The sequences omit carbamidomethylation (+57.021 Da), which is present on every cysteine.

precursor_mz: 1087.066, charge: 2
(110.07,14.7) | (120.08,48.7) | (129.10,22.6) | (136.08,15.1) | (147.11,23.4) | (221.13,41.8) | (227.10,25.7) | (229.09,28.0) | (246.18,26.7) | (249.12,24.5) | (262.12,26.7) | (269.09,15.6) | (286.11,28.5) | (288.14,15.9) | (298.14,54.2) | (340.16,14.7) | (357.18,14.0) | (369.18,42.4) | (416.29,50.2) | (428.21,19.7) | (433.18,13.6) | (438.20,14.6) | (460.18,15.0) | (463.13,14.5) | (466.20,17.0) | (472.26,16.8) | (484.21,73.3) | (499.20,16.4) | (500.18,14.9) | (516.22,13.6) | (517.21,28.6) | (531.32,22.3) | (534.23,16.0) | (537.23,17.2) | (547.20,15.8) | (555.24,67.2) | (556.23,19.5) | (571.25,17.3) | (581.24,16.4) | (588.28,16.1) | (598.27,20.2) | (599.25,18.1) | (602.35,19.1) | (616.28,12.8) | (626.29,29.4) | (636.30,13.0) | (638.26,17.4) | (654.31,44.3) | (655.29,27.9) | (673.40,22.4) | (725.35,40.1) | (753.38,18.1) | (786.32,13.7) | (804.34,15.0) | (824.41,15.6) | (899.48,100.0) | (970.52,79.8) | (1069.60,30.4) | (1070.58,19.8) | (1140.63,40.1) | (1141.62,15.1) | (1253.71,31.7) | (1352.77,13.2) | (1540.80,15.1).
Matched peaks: 120.08 is imm(F) | 129.10 is y(1)-H2O | 147.11 is y(1) | 221.13 is a(2) | 227.10 is int PE | 229.09 is int NN | 246.18 is y(2) | 249.12 is b(2) | 262.12 is int FN | 286.11 is int NNG | 288.14 is int VGM | 298.14 is int APE | 357.18 is int ADAV | 369.18 is int APEA | 416.29 is y(4) | 433.18 is int FNNG | 460.18 is b(4)-NH3 | 484.21 is int PEAAD | 516.22 is b(5)-H2O | 517.21 is b(5)-NH3 | 531.32 is y(5) | 534.23 is b(5) | 555.24 is int PEAADA | 602.35 is y(6) | 616.28 is b(6)-NH3 | 673.40 is y(7) | 804.34 is b(8)-NH3 | 899.48 is y(9) | 970.52 is y(10) | 1069.60 is y(11) | 1140.63 is y(12) | 1253.71 is y(13) | 1352.77 is y(14)
Suggested sequence: TFNNGVGMVLAVAPEAADAVVK
Reliability: confident, 99%
Monoisotopic mass: 2172.1249 Da
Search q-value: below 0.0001
Source protein: Phosphoribosylformylglycinamidine cyclo-ligase (NCU00177, Q7RXB0)
Residues whose order the peaks leave open: T1-F2, N3-G5, V6-M8, P14-E15, A19-V20

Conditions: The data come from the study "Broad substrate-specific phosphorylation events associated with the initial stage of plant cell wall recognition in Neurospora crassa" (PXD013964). The sample was sourced from Neurospora crassa. Experimental condition: strain: FGSC 2489; genotype: wild type; medium: Vogel's salts, pre-grown on 2% sucrose; treatment: cellobiose; dose: 0.5%; time: 2 minute. Protein digestion was performed with trypsin. MS used: Q Exactive.